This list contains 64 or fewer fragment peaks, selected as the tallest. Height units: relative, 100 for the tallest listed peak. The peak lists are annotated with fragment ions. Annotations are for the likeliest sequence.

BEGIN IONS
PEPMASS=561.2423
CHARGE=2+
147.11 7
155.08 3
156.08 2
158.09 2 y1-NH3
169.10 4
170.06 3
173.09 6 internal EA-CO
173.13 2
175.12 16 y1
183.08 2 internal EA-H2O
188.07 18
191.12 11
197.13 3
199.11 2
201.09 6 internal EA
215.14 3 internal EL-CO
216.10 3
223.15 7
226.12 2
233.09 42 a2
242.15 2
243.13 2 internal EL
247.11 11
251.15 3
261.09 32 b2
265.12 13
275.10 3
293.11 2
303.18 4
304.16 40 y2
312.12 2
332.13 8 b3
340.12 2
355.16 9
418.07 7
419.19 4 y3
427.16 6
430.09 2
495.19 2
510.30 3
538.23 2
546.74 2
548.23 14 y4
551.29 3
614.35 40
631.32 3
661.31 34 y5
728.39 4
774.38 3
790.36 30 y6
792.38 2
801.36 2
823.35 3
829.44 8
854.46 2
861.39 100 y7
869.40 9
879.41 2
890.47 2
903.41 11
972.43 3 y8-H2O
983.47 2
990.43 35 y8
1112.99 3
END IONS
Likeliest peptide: MEAELEDER
Probability: 0.99
Mods: none | Bond coverage: 8 of 8 | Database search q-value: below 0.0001 | Protein's organism: Homo sapiens | Specificity: one end was not made by the enzyme | Order not shown by the fragments: none

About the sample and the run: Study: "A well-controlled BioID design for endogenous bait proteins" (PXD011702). The sample was sourced from Homo sapiens. Digestion of the proteins employed trypsin. MS used: Q Exactive. Fragment m/z values are singly charged equivalents where a charge could be assigned, and as recorded otherwise.